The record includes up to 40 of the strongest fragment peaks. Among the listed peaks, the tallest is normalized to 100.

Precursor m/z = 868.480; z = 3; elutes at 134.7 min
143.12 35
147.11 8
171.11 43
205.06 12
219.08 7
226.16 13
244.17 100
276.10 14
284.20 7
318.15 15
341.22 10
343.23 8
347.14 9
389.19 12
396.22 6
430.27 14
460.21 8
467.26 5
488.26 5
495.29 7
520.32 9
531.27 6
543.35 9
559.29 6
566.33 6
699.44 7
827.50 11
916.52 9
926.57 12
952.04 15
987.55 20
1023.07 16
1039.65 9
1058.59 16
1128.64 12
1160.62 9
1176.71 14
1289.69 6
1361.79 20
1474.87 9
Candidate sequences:
1. AVLGM[Oxidation]AAAADELLGQHLVQGVISVPK (very high, 99%)
Modified residues: oxidation on M5; Molecular formula: C115H195N31O35S; Calculated monoisotopic mass: 2602.4153 Da; Share of listed intensity explained: 91%; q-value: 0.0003; Protein: Glycerate kinase (Glyctk, Q0VGK3); Position in protein: 89-114
Peaks accounted for:
  143.12 a2
  147.11 y1
  171.11 b2
  205.06 internal GM[Oxidation]
  219.08 internal M[Oxidation]A
  226.16 y2-H2O
  244.17 y2
  276.10 internal GM[Oxidation]A
  284.20 b3
  318.15 internal LGM[Oxidation]
  341.22 b4
  343.23 y3
  347.14 internal GM[Oxidation]AA
  389.19 internal LGM[Oxidation]A
  430.27 y4
  488.26 b5
  495.29 b6-CH4SO
  543.35 y5
  559.29 b6
  566.33 b7-CH4SO
  699.44 y7
  827.50 y8
  916.52 y17(2+)
  926.57 y9
  952.04 y18(2+)
  987.55 y19(2+)
  1023.07 y20(2+)
  1039.65 y10
  1058.59 y21(2+)
  1160.62 y23(2+)
  1176.71 y11
  1361.79 y13
  1474.87 y14

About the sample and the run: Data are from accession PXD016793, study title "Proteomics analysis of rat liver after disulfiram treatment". The sample was sourced from Rattus norvegicus. Sample details: strain: Sprague-Dawley; material: liver; treatment: none (standard diet alone); dose: 0 mg/kg body weight; medium: standard diet; time: 12 weeks. Proteins were cut into peptides with trypsin. Note that the data were acquired on Q Exactive with HCD fragmentation.